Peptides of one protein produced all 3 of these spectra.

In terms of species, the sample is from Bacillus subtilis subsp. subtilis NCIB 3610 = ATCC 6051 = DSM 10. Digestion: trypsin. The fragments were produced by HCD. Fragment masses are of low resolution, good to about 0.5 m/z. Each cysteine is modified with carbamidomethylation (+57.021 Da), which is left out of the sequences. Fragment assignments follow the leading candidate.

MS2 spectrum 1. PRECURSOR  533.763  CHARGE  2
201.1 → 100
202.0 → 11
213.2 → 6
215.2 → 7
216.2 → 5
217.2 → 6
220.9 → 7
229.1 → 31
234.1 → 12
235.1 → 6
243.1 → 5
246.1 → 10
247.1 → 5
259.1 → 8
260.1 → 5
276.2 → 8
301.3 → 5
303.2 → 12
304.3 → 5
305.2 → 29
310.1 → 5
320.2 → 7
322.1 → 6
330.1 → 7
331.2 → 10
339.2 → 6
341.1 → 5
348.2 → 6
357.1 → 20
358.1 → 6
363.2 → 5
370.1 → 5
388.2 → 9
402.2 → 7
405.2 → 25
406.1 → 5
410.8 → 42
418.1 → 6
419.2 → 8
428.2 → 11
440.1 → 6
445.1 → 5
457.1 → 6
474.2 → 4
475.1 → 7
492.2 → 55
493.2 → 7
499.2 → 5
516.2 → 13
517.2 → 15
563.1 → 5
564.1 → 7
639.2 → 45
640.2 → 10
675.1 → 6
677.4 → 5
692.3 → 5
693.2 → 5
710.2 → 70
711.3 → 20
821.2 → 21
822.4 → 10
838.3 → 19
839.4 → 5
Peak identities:
* 201.1 = a2
* 217.2 = y2-NH3
* 229.1 = b2
* 234.1 = y2
* 330.1 = y3-H2O
* 331.2 = y3-NH3
* 339.2 = b3-H2O
* 348.2 = y3
* 357.1 = b3
* 358.1 = b3 isotope
* 388.2 = y4-NH3
* 405.2 = y4
* 406.1 = y4 isotope
* 410.8 = y8-H2O^2+
* 428.2 = b4
* 474.2 = y5-H2O
* 492.2 = y5
* 493.2 = y5 isotope
* 639.2 = y6
* 640.2 = y6 isotope
* 692.3 = y7-H2O
* 710.2 = y7
* 711.3 = y7 isotope
* 838.3 = y8
* 839.4 = y8 isotope
Peptide matches:
  DLQAFSGNSK | 99%

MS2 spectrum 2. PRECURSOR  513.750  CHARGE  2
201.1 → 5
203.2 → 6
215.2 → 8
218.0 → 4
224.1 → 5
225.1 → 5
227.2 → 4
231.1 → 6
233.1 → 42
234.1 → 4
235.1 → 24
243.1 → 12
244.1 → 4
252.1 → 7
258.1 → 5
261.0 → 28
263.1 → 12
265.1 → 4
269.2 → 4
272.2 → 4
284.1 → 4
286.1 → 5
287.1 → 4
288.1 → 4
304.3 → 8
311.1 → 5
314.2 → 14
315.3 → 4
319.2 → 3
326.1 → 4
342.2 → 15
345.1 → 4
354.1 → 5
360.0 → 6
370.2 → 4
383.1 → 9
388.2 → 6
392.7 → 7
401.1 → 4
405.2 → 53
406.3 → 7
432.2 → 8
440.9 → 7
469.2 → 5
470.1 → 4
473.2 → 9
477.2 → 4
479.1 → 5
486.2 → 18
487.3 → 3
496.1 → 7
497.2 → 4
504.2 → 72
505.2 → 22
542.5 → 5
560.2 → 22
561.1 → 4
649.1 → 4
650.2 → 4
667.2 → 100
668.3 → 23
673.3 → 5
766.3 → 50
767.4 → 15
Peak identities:
* 233.1 = a2
* 243.1 = b2-H2O
* 261.0 = b2
* 286.1 = y2-H2O
* 342.2 = b3-H2O
* 360.0 = b3
* 388.2 = y3-NH3
* 405.2 = y3
* 406.3 = y3 isotope
* 486.2 = y4-H2O
* 504.2 = y4
* 667.2 = y5
* 668.3 = y5 isotope
* 766.3 = y6
* 767.4 = y6 isotope
Peptide matches:
  EMVYVTER | 99%

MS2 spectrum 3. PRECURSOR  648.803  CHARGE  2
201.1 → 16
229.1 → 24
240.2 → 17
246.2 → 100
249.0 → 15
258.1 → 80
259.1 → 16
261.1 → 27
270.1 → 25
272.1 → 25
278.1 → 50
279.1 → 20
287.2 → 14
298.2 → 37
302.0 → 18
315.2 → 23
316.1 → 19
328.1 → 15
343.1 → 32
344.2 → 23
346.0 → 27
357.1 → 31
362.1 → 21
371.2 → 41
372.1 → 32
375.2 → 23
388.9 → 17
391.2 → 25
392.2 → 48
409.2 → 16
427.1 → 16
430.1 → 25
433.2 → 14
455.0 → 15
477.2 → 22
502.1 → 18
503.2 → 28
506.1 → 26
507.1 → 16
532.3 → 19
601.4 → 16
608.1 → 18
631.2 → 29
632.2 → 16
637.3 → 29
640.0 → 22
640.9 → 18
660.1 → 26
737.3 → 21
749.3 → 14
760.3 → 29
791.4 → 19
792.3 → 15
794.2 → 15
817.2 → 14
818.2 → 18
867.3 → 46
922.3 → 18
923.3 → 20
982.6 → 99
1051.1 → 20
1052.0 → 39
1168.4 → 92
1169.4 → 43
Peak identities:
* 229.1 = y2-NH3
* 246.2 = y2
* 287.2 = a2
* 298.2 = b2-NH3
* 315.2 = b2
* 375.2 = y3
* 430.1 = b3
* 503.2 = a4
* 506.1 = y4
* 637.3 = y5
* 640.0 = parent-H2O^2+
* 660.1 = b5
* 749.3 = y6-NH3
* 791.4 = b6
* 867.3 = y7
* 922.3 = b7
* 982.6 = y8
* 1168.4 = y9
* 1169.4 = y9 isotope
Peptide matches:
  KWDTEMMEVK | 99%

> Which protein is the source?
Transcriptional regulatory protein LevR (levR, P23914).

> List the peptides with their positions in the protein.
KWDTEMMEVK (81-90), DLQAFSGNSK (91-100), EMVYVTER (894-901).

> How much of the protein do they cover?
Together they cover 28 out of 935 residues (3%).